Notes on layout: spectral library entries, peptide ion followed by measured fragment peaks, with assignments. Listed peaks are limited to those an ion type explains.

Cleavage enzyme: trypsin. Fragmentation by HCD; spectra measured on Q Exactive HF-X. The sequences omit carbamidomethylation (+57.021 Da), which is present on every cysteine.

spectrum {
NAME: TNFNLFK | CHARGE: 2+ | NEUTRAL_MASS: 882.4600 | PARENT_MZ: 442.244
#m/z  I  label
120.083  100  imm F
129.104  47  y(1)-H2O
130.088  38  y(1)-NH3
147.115  66  y(1)
188.106  14  a(2)
198.090  11  b(2)-H2O
199.074  23  b(2)-NH3
200.142  7  NL-CO internal
216.101  71  b(2)
228.137  6  NL internal
234.127  11  NF-CO internal
261.163  6  y(4)^2
262.122  44  NF internal
276.175  8  y(2)-H2O
294.185  76  y(2)
375.207  33  FNL internal
376.166  9  NFN internal
407.270  31  y(3)
460.189  12  b(4)-NH3
489.251  7  NFNL internal
504.286  11  y(4)-NH3
521.315  35  y(4)
668.385  98  y(5)
765.402  39  y(6)-NH3
782.430  42  y(6)
}
Confidence in the match: confident, 99%